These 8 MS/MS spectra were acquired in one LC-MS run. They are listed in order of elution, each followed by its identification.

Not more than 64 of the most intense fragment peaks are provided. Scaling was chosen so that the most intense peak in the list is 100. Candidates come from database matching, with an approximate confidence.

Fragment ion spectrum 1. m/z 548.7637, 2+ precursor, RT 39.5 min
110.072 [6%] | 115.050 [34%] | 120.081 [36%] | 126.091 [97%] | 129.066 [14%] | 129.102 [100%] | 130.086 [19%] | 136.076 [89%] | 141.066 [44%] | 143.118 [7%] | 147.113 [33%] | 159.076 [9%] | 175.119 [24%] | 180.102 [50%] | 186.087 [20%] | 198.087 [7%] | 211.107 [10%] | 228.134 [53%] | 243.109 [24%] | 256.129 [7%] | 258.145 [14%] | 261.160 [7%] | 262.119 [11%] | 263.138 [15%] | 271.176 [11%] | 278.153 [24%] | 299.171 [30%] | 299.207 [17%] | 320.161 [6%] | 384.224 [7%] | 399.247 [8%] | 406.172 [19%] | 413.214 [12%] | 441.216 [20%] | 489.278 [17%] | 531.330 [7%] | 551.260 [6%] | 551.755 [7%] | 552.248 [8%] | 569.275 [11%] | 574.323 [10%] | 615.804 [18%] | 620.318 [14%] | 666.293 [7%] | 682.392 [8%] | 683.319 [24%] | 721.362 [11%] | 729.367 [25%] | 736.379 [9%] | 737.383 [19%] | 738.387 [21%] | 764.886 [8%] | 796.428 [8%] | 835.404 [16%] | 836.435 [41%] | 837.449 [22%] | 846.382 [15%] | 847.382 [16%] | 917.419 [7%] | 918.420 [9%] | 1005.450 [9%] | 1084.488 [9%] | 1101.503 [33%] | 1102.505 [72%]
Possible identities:
1) FNNTMSLNR (0.90)
Precursor error: -0.3 ppm | Neutral mass: 1095.513 Da
Peak labels:
| m/z | ion |
|---|---|
| 120.081 | Imm-F |
| 175.119 | y1 |
| 489.278 | y4 |
| 835.404 | y7 |
| 620.318 | y5 |
| 262.119 | b2 |
| 721.362 | y6 |

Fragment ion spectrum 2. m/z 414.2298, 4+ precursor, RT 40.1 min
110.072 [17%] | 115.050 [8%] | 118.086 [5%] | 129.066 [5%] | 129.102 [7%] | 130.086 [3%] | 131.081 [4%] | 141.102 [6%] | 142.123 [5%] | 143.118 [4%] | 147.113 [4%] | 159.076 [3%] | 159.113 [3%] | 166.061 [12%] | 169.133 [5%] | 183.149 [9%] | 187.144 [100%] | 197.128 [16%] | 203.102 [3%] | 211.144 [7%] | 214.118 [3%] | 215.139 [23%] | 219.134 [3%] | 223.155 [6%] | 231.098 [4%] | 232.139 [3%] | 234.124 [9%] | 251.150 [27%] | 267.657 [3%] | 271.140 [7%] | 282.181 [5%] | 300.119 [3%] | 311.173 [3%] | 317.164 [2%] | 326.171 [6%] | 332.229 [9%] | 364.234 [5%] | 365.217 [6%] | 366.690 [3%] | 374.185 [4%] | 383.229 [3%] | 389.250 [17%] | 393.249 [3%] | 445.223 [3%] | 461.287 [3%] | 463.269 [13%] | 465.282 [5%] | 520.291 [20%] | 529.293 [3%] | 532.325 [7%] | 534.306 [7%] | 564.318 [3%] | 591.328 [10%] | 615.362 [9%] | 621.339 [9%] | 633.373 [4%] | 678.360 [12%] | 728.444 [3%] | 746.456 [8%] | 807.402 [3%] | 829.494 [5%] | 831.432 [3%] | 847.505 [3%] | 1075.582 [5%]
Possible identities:
1) TIIHPLATESAMK[GG]K (0.98)
Precursor error: -1.1 ppm | Neutral mass: 1652.890 Da
Peak labels:
| m/z | ion |
|---|---|
| 187.144 | a2 |
| 251.150 | internal-IH |
| 215.139 | b2 |
| 520.291 | y3 |
| 389.250 | y2 |
| 110.072 | Imm-H |
| 197.128 | b2-H2O |
| 678.360 | y5 |
| 591.328 | y4 |
| 183.149 | internal-PL-CO |
| 746.456 | b7 |
| 211.144 | internal-PL |
| 129.102 | y1-H2O |
| 223.155 | internal-IH-CO |
| 465.282 | b4 |
| 282.181 | internal-PLA |
| 829.494 | b8-H2O |
| 364.234 | internal-IIH |
| 147.113 | y1 |
| 374.185 | internal-MK[GG] |
| 231.098 | internal-TE |
| 131.081 | internal-SA-CO |
| 728.444 | b7-H2O |
| 461.287 | internal-IIHP |
| 130.086 | y1-NH3 |
| 383.229 | internal-PLAT |
| 445.223 | internal-AMK[GG] |
| 847.505 | b8 |
| 807.402 | y6 |
| 203.102 | internal-TE-CO |
| 159.076 | internal-SA |

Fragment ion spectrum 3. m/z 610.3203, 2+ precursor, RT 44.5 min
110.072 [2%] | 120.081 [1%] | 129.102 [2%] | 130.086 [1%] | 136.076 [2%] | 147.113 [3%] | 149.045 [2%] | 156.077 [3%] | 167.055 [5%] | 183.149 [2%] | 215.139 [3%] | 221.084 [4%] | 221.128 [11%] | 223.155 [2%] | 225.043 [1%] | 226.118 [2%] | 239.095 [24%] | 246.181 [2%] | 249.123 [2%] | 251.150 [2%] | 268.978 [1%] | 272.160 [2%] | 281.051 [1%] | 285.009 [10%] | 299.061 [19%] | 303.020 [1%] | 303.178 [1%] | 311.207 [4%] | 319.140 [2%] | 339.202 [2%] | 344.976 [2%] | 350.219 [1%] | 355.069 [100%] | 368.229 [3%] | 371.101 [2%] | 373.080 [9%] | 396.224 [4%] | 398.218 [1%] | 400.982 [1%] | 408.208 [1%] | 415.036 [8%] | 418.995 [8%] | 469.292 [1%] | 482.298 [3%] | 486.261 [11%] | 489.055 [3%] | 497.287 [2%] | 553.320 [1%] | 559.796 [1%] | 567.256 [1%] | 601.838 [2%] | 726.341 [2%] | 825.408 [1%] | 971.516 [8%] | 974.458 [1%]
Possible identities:
1) TFPLDRDEVK (0.90)
Precursor error: +1.3 ppm | Neutral mass: 1218.626 Da
Peak labels:
| m/z | ion |
|---|---|
| 221.128 | a2 |
| 486.261 | y8++ |
| 971.516 | y8 |
| 147.113 | y1 |
| 129.102 | y1-H2O |
| 249.123 | b2 |
| 246.181 | y2 |
| 130.086 | y1-NH3 |
| 559.796 | y9++ |
| 120.081 | Imm-F |
| 974.458 | b8 |

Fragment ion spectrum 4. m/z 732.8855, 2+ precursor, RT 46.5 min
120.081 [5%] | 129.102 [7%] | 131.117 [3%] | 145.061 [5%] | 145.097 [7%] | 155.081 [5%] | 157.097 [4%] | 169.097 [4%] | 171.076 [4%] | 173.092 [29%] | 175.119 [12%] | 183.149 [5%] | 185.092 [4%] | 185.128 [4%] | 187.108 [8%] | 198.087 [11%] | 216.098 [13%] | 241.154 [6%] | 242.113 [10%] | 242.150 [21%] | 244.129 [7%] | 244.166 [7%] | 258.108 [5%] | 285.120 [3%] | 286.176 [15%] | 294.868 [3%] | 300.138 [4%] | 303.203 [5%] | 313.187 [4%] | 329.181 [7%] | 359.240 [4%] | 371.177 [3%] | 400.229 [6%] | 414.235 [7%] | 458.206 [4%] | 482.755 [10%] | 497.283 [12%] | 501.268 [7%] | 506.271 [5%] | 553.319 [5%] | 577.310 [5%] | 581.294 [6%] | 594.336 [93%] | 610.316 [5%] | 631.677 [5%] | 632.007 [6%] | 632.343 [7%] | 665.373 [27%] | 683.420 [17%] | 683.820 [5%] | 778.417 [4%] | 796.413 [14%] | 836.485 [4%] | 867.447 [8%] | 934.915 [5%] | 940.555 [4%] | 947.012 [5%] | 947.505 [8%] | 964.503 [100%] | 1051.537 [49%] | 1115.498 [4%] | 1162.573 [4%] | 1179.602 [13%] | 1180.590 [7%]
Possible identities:
1) TALQSPAMAPPPQR (0.99)
Precursor error: +0.7 ppm | Neutral mass: 1463.756 Da
Peak labels:
| m/z | ion |
|---|---|
| 964.503 | y9 |
| 594.336 | y5 |
| 1051.537 | y10 |
| 173.092 | b2 |
| 665.373 | y6 |
| 242.150 | internal-LQ |
| 286.176 | b3 |
| 796.413 | y7 |
| 216.098 | internal-QS |
| 1179.602 | y11 |
| 175.119 | y1 |
| 497.283 | y4 |
| 198.087 | internal-QS-H2O |
| 482.755 | y9++ |
| 867.447 | y8 |
| 414.235 | b4 |
| 329.181 | internal-LQS |
| 501.268 | b5 |
| 145.097 | a2 |
| 400.229 | y3 |
| 581.294 | b6-NH3 |
| 577.310 | y5-NH3 |
| 155.081 | b2-H2O |
| 169.097 | internal-PA |
| 300.138 | internal-PAM |
| 185.128 | internal-AL |
| 313.187 | internal-ALQ |
| 185.092 | internal-SP |
| 157.097 | internal-SP-CO |
| 371.177 | internal-PAMA |

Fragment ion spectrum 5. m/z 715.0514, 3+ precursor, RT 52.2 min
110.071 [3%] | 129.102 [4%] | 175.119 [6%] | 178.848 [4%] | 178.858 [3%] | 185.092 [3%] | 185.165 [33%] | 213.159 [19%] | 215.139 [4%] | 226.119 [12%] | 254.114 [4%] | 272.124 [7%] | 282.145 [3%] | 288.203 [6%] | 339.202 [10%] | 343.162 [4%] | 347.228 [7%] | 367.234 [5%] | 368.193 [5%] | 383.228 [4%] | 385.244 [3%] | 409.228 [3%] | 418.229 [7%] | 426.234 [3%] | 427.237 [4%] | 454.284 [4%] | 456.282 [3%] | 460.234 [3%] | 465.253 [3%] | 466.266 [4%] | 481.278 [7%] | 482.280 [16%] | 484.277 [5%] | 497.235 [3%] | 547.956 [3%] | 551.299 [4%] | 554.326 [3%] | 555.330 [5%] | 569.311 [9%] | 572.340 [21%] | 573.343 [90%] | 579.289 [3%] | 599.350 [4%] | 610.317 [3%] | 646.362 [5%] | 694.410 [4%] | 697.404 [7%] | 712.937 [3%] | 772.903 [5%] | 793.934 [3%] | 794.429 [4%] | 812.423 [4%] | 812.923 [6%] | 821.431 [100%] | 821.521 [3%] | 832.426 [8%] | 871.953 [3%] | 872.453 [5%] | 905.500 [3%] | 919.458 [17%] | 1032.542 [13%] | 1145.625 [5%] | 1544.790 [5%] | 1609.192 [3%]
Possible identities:
1) IVSTTPPSSQILSGEGK[GG]TAR (0.99)
Precursor error: +2.0 ppm | Neutral mass: 2142.132 Da
Peak labels:
| m/z | ion |
|---|---|
| 821.431 | y15++ |
| 185.165 | a2 |
| 213.159 | b2 |
| 919.458 | y8 |
| 1032.542 | y9 |
| 832.426 | y7 |
| 272.124 | internal-PSS |
| 175.119 | y1 |
| 812.923 | y15-NH3++ |
| 772.903 | y14++ |
| 484.277 | b5-H2O |
| 646.362 | y5 |
| 1145.625 | y10 |
| 1544.790 | y14 |
| 872.453 | y16++ isotope |
| 812.423 | y15-H2O++ |
| 383.228 | b4-H2O |
| 254.114 | internal-PSS-H2O |
| 282.145 | internal-PPS |
| 497.235 | internal-PPSSQ |
| 610.317 | internal-PPSSQI |
| 871.953 | y16++ |
| 460.234 | y8++ |
| 185.092 | internal-PS |

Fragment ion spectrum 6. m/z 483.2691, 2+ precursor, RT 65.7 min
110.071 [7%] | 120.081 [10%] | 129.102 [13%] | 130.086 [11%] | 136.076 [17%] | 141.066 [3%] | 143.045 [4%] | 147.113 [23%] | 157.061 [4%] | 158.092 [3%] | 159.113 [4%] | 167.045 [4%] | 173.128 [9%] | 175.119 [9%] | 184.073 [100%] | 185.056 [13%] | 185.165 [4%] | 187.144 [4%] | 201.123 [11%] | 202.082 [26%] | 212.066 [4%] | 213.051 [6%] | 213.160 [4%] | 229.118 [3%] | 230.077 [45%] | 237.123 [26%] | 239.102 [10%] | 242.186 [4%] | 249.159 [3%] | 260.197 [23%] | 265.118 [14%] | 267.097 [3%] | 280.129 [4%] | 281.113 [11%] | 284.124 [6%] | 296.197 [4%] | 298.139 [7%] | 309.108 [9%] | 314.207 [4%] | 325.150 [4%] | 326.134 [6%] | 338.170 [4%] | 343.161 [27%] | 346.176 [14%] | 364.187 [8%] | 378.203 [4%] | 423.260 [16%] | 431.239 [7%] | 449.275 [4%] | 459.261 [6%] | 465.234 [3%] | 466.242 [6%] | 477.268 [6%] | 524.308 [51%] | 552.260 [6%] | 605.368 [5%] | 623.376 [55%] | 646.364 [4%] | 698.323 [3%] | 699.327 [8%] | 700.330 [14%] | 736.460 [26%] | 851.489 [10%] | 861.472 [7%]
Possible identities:
1) NDLVTYLK (0.99)
Precursor error: +0.7 ppm | Neutral mass: 964.524 Da
Peak labels:
| m/z | ion |
|---|---|
| 623.376 | y5 |
| 524.308 | y4 |
| 230.077 | b2 |
| 343.161 | b3 |
| 202.082 | a2 |
| 736.460 | y6 |
| 237.123 | internal-TY-CO |
| 147.113 | y1 |
| 260.197 | y2 |
| 136.076 | Imm-Y |
| 423.260 | y3 |
| 265.118 | internal-TY |
| 346.176 | internal-VTY-H2O |
| 129.102 | y1-H2O |
| 201.123 | internal-VT |
| 130.086 | y1-NH3 |
| 851.489 | y7 |
| 173.128 | internal-VT-CO |
| 364.187 | internal-VTY |
| 326.134 | b3-NH3 |
| 213.051 | b2-NH3 |
| 477.268 | internal-LVTY |
| 605.368 | y5-H2O |
| 242.186 | y2-H2O |
| 378.203 | internal-TYL |
| 213.160 | internal-LV |
| 185.165 | internal-LV-CO |
| 212.066 | b2-H2O |
| 314.207 | internal-LVT |
| 325.150 | b3-H2O |
| 296.197 | internal-LVT-H2O |
| 229.118 | internal-DL |

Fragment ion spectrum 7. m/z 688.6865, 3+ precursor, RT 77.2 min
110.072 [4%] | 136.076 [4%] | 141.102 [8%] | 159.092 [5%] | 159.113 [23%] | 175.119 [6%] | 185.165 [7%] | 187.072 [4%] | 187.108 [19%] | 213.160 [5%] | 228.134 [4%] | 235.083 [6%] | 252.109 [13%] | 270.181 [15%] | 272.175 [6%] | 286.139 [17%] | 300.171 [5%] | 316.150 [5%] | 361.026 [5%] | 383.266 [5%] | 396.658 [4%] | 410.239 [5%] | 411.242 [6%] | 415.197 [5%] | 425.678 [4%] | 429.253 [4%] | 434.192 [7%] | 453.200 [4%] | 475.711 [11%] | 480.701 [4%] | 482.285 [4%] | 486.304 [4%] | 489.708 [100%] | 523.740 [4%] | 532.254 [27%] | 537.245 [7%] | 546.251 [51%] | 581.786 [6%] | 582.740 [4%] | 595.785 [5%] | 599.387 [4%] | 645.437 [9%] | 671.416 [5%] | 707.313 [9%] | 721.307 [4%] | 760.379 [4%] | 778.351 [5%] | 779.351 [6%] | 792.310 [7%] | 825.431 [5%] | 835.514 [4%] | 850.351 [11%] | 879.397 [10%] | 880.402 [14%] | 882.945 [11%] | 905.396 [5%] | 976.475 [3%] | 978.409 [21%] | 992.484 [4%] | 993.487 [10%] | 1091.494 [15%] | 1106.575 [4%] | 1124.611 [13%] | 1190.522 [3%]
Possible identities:
1) LWDLQTSHC[Carbamidomethyl]IQTVVAHR (0.90)
Precursor error: +0.3 ppm | Neutral mass: 2063.038 Da
Peak labels:
| m/z | ion |
|---|---|
| 882.945 | y15++ |
| 175.119 | y1 |
| 272.175 | a2 |
| 300.171 | b2 |
| 825.431 | y14++ |
| 415.197 | b3 |
| 159.092 | Imm-W |
| 110.072 | Imm-H |
| 482.285 | y4 |
| 760.379 | y13-NH3++ |
Likely co-fragmented peptide: GVLLLTAGTDC[Carbamidomethyl]VR, charge 2, m/z 687.87; its peaks: b3 270.181, b4 383.266, y6 707.313, y7 778.351, y8 879.397, y9 992.484

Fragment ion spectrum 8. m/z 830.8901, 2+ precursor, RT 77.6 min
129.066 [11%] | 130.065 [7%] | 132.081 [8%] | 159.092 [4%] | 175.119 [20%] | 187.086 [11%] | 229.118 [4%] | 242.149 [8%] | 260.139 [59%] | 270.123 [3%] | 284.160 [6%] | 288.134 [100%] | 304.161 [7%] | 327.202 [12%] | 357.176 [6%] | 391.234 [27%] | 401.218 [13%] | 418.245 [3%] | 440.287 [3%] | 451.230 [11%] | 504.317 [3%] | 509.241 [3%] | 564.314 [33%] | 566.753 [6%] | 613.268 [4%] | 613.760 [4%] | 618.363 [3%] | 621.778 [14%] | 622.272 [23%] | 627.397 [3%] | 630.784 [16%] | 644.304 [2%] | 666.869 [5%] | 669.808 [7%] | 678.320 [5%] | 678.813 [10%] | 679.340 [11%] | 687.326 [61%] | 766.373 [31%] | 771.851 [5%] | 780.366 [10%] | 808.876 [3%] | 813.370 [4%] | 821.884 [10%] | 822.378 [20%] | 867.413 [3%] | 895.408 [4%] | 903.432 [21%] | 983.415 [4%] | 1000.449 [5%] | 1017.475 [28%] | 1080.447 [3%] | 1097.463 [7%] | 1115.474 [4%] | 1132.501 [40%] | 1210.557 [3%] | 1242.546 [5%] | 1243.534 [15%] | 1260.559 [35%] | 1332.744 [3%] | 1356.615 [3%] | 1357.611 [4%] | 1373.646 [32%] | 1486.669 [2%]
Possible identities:
1) TWLQDNHSDLFER (0.99)
Precursor error: +0.9 ppm | Neutral mass: 1659.766 Da
Peak labels:
| m/z | ion |
|---|---|
| 288.134 | b2 |
| 687.326 | y11++ |
| 260.139 | a2 |
| 1132.501 | y9 |
| 1260.559 | y10 |
| 564.314 | y4 |
| 1373.646 | y11 |
| 766.373 | y6 |
| 1017.475 | y8 |
| 622.272 | y10-NH3++ |
| 903.432 | y7 |
| 175.119 | y1 |
| 822.378 | precursor-NH3++ |
| 630.784 | y10++ |
| 1243.534 | y10-NH3 |
| 621.778 | y10-H2O++ |
| 401.218 | b3 |
| 451.230 | y3 |
| 679.340 | y5 |
| 780.366 | y12++ |
| 678.813 | y11-NH3++ |
| 821.884 | precursor-H2O++ |
| 242.149 | internal-LQ |
| 1097.463 | b9 |
| 304.161 | y2 |
| 357.176 | internal-LQD |
| 566.753 | y9++ |
| 771.851 | y12-NH3++ |
| 678.320 | y11-H2O++ |
| 1000.449 | y8-NH3 |
| 1242.546 | y10-H2O |
| 229.118 | internal-DL |
| 159.092 | Imm-W |
| 895.408 | b7 |
| 1357.611 | b11 |
| 1115.474 | y9-NH3 |
| 509.241 | y8++ |
| 867.413 | a7 |
| 1356.615 | y11-NH3 |
| 1080.447 | b9-NH3 |
| 1210.557 | b10 |
| 270.123 | b2-H2O |
| 1486.669 | b12 |
| 644.304 | b5 |

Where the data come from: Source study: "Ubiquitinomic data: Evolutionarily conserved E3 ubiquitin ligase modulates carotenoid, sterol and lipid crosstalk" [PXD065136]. Sample from Phaffia rhodozyma. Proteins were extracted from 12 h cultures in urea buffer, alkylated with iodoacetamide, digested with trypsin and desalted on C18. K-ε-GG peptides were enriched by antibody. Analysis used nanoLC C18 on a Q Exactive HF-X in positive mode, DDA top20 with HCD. Experimental condition: strain: CBS 6938; genotype: wild type; material: cells; time: 12 h culture; extract: K-ε-GG ubiquitin remnant peptide enrichment. Proteolysis: trypsin. Spectra from Q Exactive HF-X, fragmentation method HCD.